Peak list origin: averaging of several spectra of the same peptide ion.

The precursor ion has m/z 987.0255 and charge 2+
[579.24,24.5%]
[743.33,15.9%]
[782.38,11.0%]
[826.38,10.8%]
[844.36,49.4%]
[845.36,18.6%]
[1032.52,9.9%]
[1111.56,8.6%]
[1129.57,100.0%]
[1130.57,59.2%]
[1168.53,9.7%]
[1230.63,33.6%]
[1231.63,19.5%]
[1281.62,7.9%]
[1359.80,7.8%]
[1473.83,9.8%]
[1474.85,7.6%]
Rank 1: VAEAEDKTPGGLILTETTK (confidence 90%)
Chemical formula: C85H145N21O32
Monoisotopic mass: 1972.0365 Da
Intensity explained: 95%
Bond coverage: 7 of 18
Order not shown by the fragments: V1-E5, D6-K7, G10-L12, T15-K19
Marked peaks: y5 (579.24), y10 (1032.52), y11 (1129.57), y12 (1230.63), y14 (1473.83), b7 (743.33), b8 (844.36), b12 (1168.53), b13 (1281.62), y11-H2O (1111.56), b8-H2O (826.38), b8 isotope (845.36), y11 isotope (1130.57), y12 isotope (1231.63), y14 isotope (1474.85)

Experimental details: Organism(s): Zea mays. The data were collected using HCD fragmentation. The fragment scans are low resolution (about ±0.5 m/z).